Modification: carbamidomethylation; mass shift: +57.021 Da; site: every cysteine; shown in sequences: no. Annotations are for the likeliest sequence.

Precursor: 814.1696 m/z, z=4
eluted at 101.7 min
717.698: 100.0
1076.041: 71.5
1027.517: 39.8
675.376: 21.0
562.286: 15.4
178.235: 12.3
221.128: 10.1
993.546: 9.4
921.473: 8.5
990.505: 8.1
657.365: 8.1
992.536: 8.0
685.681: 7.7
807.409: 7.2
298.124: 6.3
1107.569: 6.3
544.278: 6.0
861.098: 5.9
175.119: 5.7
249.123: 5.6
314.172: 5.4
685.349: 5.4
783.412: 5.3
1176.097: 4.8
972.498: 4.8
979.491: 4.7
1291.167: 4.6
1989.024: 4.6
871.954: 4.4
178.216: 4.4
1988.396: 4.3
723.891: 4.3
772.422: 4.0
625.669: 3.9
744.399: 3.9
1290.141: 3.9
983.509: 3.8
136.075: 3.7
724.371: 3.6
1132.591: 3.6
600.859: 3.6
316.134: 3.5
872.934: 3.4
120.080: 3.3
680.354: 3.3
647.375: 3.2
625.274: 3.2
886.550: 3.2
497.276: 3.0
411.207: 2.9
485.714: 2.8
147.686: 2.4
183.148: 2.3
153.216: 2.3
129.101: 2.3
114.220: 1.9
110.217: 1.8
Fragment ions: 717.698 (y17+++); 1076.041 (y17++); 1027.517 (y16++); 675.376 (b6); 562.286 (b5); 221.128 (a2); 921.473 (y14++); 990.505 (b9); 657.365 (b6-H2O); 685.681 (y16+++ M+1); 807.409 (y12++); 298.124 (int PMS-H2O); 544.278 (b5-H2O); 175.119 (y1); 249.123 (b2); 314.172 (int LEA); 685.349 (y16+++); 1176.097 (y19++); 972.498 (b9-H2O); 871.954 (y13++); 772.422 (b7); 1290.141 (y21++); 136.075 (imm Y); 1132.591 (y18++); 316.134 (int PMS); 120.080 (imm F); 647.375 (a6); 411.207 (y6-H2O++)
Putative peptide: TFLEAIPMSLPPDVEFNRPFLCILYDR
Estimated probability: 90%
PTMs: only the fixed ones; Elemental formula: C151H229N35O41S2; Error: +4.3 ppm; Matched intensity: 75%; Bond coverage: 12 of 26; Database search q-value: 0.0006; Protein match: Alpha-1-antiproteinase (SERPINA1, P34955); Position in protein: 373-399; Organism: Bos taurus

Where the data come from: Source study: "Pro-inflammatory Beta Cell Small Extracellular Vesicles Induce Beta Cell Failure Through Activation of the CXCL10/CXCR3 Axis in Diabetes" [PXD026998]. The sample originates from Mus musculus. The sample: strain: MIN6; material: small extracellular vesicles from beta cells; treatment: pro-inflammatory cytokines. The proteins had been digested by trypsin. Note that the data were acquired on Orbitrap Fusion Lumos with HCD fragmentation.